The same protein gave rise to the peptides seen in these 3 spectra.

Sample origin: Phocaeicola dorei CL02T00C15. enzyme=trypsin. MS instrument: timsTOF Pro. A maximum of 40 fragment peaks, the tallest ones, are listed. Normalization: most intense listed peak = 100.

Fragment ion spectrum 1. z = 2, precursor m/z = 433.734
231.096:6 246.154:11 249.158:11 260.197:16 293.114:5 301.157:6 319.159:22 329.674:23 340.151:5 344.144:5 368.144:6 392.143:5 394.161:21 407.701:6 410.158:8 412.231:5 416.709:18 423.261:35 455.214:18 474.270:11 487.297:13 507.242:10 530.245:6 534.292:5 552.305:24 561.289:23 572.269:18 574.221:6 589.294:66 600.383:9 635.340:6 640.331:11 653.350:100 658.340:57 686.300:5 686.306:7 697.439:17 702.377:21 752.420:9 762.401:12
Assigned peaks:
260.197	y2 +LK
423.261	y3 +Y
552.305	y4 +E
653.350	y5 +T
752.420	y6 +V
534.292	y4-H2O
635.340	y5-H2O
394.161	TEY internal
507.242	TEYL internal
ID: NVTEYLK, probability 0.99

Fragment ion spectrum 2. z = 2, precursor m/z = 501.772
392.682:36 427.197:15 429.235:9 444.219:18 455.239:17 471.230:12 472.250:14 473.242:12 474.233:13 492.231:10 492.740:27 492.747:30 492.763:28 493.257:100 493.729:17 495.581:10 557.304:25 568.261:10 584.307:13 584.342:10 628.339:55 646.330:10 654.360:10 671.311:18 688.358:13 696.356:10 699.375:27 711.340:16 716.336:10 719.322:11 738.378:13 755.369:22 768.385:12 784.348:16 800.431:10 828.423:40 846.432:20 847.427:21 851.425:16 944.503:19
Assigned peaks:
688.358	y6
846.432	y8 +GT
444.219	b4
557.304	b5 +I
628.339	b6 +A
699.375	b7 +A
828.423	b8 +E
427.197	b4-NH3
492.763	precursor-H2O++
493.257	precursor-NH3++
ID: RGTEIAAER, probability 0.99

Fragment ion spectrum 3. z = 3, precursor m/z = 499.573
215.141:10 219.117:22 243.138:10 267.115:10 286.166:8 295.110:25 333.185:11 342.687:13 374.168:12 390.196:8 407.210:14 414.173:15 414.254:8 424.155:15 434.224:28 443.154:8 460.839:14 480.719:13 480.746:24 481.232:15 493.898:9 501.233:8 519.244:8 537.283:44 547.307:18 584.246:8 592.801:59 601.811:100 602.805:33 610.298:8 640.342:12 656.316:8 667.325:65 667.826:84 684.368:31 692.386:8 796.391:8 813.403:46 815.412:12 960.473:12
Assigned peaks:
434.224	y4
547.307	y5 +I
684.368	y6 +H
342.687	y6++
813.403	y7 +E
407.210	y7++
960.473	y8 +F
480.746	y8++
537.283	y9++ +L
601.811	y10++ +E
667.325	y11++ +M
295.110	b2 +YM
424.155	b3 +E
796.391	y7-NH3
592.801	y10-H2O++
267.115	a2
493.898	precursor-NH3+++
215.141	IT internal
414.173	FEH internal
519.244	ELFE internal
667.826	y11++ M+1
ID: YMELFEHITGEK, probability 0.99

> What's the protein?
Phosphoribosylaminoimidazole-succinocarboxamide synthase (purC, A0A5C6LIW6).

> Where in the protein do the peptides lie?
RGTEIAAER (185-193), YMELFEHITGEK (281-292), NVTEYLK (308-314).

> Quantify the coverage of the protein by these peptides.
28 of 314 amino acid residues (9%).